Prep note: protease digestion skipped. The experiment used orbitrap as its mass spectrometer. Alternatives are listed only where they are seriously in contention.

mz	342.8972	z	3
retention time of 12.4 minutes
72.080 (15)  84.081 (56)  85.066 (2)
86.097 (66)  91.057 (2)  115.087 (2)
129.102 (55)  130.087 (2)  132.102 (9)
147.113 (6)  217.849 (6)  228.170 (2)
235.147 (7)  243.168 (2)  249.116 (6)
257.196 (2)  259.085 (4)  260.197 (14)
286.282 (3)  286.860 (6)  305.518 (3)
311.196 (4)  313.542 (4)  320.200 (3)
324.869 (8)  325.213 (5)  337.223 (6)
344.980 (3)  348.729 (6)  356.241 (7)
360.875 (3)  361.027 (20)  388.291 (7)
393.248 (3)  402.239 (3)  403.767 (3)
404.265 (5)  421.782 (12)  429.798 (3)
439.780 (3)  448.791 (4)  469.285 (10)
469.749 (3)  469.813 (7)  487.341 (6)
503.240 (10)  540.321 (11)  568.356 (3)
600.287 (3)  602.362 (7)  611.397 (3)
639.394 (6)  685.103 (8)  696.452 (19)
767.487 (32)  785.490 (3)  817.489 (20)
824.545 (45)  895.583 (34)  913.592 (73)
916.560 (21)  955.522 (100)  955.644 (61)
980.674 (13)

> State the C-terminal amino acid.
Leucine or isoleucine (L/I).

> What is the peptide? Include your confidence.
* APRSKVKKI: 99%

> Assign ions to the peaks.
72.080	imm(V)
84.081	imm(K-NH3)
86.097	imm(L/I)
132.102	y1
243.168	y2-NH3
260.197	y2
311.196	b6-H2O++
320.200	b6++
337.223	precursor-NH3+++
388.291	y3
429.798	y7++
439.780	b8-NH3++
469.285	internal-PRSK
469.813	y8-NH3++
540.321	b5
568.356	internal-PRSKV
611.397	a6
639.394	b6
696.452	internal-PRSKVK
767.487	b7
895.583	b8
955.644	y8

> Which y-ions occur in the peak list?
y1, y2, y3, y7 and y8.

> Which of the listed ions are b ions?
b5, b6, b7 and b8.